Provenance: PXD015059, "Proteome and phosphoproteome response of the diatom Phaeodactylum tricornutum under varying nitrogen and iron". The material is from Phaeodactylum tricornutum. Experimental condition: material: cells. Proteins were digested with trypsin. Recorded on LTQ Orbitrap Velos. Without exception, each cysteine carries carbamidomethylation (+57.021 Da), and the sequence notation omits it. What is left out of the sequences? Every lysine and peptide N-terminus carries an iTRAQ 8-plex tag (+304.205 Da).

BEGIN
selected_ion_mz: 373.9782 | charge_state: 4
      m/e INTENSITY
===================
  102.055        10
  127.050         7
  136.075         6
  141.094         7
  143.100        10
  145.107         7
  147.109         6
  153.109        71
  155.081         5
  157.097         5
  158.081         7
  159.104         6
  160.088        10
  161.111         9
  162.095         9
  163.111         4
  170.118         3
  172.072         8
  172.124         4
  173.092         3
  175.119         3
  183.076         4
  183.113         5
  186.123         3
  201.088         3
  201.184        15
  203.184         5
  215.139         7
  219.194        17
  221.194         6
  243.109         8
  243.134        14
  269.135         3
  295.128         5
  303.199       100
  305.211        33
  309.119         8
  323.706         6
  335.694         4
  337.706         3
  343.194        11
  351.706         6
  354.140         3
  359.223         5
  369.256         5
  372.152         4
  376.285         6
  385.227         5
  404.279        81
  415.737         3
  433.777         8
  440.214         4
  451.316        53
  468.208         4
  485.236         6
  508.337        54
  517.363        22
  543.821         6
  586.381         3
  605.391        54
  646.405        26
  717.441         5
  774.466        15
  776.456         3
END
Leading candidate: VLEAGNPGK [99%]
Molecular formula: C52[13C]14H113N17[15N]2O19
Cleavages seen: 8 of 8
From protein: Iron starvation induced protein (ISIP1, B7GA90)
Location: 342-350
Taxon: Phaeodactylum tricornutum
Measured neutral mass: 1491.884 Da
Stretches of unproven order: none
Peak labels:
y1: 451.316
y2: 508.337
y3: 605.391
y3 2+: 303.199
y5: 776.456
b1: 404.279
b2: 517.363
b3: 646.405
b4: 717.441
b5: 774.466
y4-NH3 2+: 351.706
y6-NH3 2+: 415.737
a1: 376.285
int. PG: 155.081
int. GN: 172.072
int. EA-CO: 173.092
int. EA-H2O: 183.076
int. EA: 201.088
int. LE-CO: 215.139
int. AGN: 243.109
int. LE: 243.134
int. EAGN: 372.152
E immonium: 102.055
intact tag: 305.211